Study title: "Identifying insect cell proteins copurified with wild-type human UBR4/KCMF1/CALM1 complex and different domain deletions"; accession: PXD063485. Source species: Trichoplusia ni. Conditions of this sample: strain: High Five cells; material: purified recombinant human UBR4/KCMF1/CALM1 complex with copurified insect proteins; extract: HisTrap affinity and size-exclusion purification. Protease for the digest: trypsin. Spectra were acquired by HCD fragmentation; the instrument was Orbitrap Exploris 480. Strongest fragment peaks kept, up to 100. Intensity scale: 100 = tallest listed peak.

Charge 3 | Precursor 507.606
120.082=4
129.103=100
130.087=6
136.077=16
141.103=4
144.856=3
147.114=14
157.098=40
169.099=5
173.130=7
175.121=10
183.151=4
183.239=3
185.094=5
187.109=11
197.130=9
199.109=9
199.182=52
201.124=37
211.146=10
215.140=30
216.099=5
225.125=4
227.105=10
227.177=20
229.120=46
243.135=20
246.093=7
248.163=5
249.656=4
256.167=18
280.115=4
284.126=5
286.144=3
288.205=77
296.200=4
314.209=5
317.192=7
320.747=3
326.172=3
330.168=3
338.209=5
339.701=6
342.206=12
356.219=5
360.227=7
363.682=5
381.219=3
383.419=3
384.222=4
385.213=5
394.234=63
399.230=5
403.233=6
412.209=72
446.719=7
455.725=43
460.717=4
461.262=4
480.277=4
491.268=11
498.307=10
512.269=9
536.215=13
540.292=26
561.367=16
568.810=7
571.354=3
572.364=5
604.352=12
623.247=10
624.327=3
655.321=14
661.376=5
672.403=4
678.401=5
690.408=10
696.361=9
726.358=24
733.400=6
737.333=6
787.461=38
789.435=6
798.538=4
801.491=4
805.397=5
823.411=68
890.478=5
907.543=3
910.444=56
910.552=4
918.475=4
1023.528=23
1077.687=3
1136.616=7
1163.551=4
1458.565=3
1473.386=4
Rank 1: GVVEILSPADHDIR - 99%
Mods: none | Chemical formula: C66H109N19O22 | Monoisotopic mass: 1519.7995 Da | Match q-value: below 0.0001 | Precursor neutral mass: 1519.796 Da
Fragment matches: 129.103 = a2, 288.205 = y2, 412.209 = y7^2+, 823.411 = y7, 910.444 = y8, 199.182 = internal IL-CO, 229.120 = internal VE, 455.725 = y8^2+, 157.098 = b2, 201.124 = internal LS, 215.140 = internal EI-CO, 540.292 = y4, 726.358 = y6, 1023.528 = y9, 227.177 = internal IL, 243.135 = internal EI, 256.167 = b3, 655.321 = y5, 536.215 = internal PADHD, 342.206 = internal VEI, 175.121 = y1, 512.269 = y9^2+, 568.810 = y10^2+, 446.719 = y8-H2O^2+, 173.130 = internal LS-CO, 1136.616 = y10, 403.233 = y3, 314.209 = internal ILS, 169.099 = internal PA, 805.397 = y7-H2O, 284.126 = internal PAD, 385.213 = b4, 185.094 = internal SP, 356.219 = internal EIL, 338.209 = internal EIL-H2O, 363.682 = y6^2+, 296.200 = internal ILS-H2O, 225.125 = internal EI-H2O, 141.103 = internal PA-CO, 624.327 = y11-H2O^2+